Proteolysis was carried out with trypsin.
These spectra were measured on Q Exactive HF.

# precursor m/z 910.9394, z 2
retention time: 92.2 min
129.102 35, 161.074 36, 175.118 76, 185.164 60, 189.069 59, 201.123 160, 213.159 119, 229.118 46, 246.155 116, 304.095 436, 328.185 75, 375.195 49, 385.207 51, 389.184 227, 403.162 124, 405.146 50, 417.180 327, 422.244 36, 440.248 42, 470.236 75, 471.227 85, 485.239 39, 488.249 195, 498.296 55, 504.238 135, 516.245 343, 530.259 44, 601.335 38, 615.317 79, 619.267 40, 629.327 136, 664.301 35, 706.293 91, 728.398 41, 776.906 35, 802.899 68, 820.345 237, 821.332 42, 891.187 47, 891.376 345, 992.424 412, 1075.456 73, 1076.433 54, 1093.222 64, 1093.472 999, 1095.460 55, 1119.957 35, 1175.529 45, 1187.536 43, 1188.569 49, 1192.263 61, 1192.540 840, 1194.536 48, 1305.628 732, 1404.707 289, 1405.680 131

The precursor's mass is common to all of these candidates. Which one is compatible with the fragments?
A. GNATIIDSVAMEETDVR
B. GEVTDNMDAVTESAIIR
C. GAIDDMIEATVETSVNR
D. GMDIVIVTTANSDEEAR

Answer: D
Matched b and y ions stand at 1 for A, 1 for B, 1 for C and 19 for D.

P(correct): 0.99
Fragment ions:
y1	175.118
y2	246.155
y3	375.195
y4	504.238
y5	619.267
y6	706.293
y7	820.345
y8	891.376
y9	992.424
y10	1093.472
y11	1192.540
y12	1305.628
y13	1404.707
b2	189.069
b3	304.095
b4	417.180
b5	516.245
b6	629.327
b7	728.398
y10-H2O	1075.456
y10-NH3	1076.433
a2	161.074
a4	389.184
a5	488.249
a6	601.335
internal-IV-CO	185.164
internal-VT	201.123
internal-IV	213.159
internal-DI	229.118
internal-DIV	328.185